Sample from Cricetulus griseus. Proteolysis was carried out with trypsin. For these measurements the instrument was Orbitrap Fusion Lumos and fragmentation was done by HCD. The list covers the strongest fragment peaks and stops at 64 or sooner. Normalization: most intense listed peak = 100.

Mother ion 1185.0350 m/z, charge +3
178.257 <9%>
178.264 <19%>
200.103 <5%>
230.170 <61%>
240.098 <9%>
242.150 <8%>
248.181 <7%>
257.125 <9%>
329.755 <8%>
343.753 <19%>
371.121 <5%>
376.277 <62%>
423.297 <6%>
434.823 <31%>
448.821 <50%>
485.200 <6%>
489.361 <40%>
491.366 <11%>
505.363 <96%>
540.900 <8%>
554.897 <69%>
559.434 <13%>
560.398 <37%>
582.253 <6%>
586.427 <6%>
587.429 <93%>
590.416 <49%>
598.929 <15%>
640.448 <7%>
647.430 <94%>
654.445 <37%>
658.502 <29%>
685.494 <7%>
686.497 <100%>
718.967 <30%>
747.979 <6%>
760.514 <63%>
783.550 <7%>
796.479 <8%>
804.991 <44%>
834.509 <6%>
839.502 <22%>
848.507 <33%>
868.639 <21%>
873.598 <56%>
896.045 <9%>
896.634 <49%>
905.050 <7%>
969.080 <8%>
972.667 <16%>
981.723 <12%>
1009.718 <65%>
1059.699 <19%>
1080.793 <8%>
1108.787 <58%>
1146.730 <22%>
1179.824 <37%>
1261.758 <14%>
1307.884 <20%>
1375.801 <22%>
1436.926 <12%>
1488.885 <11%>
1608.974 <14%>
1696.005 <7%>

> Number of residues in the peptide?
It has 27 residues.

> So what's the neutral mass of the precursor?
From (m/z − 1.00728) × 3 we get 3552.083 Da.

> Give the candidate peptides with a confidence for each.
1) (tmt)-K(tmt)VPILVAQEGDSLQQLNDSSVIISALK(tmt): almost certain

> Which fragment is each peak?
int AQ 200.103; tag ion 230.170; int LQ 242.150; int QQ 257.125; b2^2+ 343.753; y1 376.277; int VPIL 423.297; b4^2+ 448.821; y2 489.361; b5^2+ 505.363; b6^2+ 554.897; a1 559.434; y3 560.398; b1 587.429; b7^2+ 590.416; y4 647.430; b8^2+ 654.445; a2 658.502; b2 686.497; b9^2+ 718.967; y5 760.514; b3 783.550; b11-NH3^2+ 796.479; b11^2+ 804.991; b12-H2O^2+ 839.502; b12^2+ 848.507; a4 868.639; y6 873.598; b13-H2O^2+ 896.045; b4 896.634; b13^2+ 905.050; b14^2+ 969.080; y7 972.667; a5 981.723; b5 1009.718; y8 1059.699; a6 1080.793; b6 1108.787; y9 1146.730; b7 1179.824; y10 1261.758; b8 1307.884; y11 1375.801; b9 1436.926; y12 1488.885; b11 1608.974; b12 1696.005

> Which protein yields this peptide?
Prostaglandin E synthase 2 (Ptges2, A0A8C2M156), residues 146 to 172.

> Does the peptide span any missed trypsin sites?
1 in total, after K1.

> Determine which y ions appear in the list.
y1, y2, y3, y4, y5, y6, y7, y8, y9, y10, y11 and y12.

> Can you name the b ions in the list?
b1, b2, b3, b4, b5, b6, b7, b8, b9, b11, b12, b13 and b14.